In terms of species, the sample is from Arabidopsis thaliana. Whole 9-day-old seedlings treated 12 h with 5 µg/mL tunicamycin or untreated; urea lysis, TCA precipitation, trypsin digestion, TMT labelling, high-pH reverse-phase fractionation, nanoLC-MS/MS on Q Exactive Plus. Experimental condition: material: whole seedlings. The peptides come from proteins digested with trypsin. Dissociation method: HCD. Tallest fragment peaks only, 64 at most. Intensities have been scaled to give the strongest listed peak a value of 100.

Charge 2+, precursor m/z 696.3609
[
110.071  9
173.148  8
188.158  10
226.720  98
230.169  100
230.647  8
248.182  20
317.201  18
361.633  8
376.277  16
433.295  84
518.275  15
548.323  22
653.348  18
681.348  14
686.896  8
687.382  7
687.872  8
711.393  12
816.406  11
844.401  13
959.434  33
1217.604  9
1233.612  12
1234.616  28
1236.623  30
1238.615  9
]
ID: [TMT6plex]-SSNYYN[Deamidated]GK[TMT6plex]
P(correct): 0.99
Modified residues: a TMT 6/10/11-plex tag on the N-terminus, deamidation on N6 and a TMT 6/10/11-plex tag on K8
Precursor mass error: -4.4 ppm
Matched intensity: 57%
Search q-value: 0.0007
Stretches of unproven order: S2-N3
Fragment assignments: intact tag at 230.169, b(1) at 317.201, y(1) at 376.277, y(2) at 433.295, b(3) at 518.275, y(3) at 548.323, a(4) at 653.348, b(4) at 681.348, y(4) at 711.393, a(5) at 816.406, b(5) at 844.401, b(6) at 959.434